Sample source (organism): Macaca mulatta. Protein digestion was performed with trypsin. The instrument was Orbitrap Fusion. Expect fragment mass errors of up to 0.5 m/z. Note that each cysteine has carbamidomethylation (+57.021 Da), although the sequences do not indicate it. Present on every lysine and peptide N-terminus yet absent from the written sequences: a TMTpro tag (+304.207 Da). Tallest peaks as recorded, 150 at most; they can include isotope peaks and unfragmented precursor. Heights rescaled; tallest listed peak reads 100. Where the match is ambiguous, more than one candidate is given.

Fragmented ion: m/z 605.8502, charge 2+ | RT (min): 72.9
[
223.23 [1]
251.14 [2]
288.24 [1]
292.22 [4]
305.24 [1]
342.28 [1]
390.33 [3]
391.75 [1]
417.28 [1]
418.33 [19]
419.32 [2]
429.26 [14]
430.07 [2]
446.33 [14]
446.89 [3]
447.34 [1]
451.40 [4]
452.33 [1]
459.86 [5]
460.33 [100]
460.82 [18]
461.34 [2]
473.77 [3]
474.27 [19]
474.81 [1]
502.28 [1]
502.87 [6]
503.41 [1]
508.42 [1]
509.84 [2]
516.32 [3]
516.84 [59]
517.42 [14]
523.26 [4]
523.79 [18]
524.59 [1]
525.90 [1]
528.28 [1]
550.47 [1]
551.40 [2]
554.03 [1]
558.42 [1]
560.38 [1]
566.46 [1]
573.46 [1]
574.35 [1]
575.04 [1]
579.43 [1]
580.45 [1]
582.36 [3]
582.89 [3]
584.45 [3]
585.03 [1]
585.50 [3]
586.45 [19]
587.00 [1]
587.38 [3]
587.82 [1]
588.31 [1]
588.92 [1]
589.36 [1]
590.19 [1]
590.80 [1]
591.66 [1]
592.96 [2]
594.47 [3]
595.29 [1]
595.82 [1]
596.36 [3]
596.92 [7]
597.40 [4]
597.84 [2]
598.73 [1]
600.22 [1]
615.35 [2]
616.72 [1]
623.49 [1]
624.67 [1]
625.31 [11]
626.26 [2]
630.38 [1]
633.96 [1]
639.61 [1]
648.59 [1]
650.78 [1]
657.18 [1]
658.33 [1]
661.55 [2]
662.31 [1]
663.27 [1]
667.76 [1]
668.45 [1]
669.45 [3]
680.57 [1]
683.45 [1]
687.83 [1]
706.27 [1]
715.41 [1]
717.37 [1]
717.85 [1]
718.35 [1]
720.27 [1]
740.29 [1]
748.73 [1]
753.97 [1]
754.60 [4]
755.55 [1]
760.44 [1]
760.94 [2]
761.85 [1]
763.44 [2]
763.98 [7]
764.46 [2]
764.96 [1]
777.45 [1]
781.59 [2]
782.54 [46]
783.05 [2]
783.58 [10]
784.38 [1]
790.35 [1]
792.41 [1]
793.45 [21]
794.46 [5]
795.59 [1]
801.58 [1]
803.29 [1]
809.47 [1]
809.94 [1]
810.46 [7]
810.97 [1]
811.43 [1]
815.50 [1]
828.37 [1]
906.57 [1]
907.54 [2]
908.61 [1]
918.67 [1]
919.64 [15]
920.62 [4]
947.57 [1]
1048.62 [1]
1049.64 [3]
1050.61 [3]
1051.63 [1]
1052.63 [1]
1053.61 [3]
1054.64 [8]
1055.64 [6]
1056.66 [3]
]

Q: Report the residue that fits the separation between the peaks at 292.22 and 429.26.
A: A gap of 137.04 fits histidine (H), residue mass 137.06.

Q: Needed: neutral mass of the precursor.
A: By the relation M = (m/z − 1.00728) × 2, M is 1209.686 Da.

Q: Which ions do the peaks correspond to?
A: 292.22 -> y2+; 429.26 -> y3+; 625.31 -> y5+; 793.45 -> y7+; 418.33 -> b1+; 586.45 -> b3+; 782.54 -> b5+; 919.64 -> b6+; 460.33 -> b6++; 516.84 -> b7++; 764.46 -> b5-H2O+; 390.33 -> a1+; 754.60 -> a5+; 596.92 -> prec-H2O++; 419.32 -> b1+ M+1; 430.07 -> y3+ M+1; 626.26 -> y5+ M+1; 794.46 -> y7+ M+1; 920.62 -> b6+ M+1

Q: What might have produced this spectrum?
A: LPAPVHIC
Estimated probability: 0.99

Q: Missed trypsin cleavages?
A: No missed sites.

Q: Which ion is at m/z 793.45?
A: The signal at m/z 793.45 is annotated y7+: the last 7 residues (PAPVHIC), charge 1+.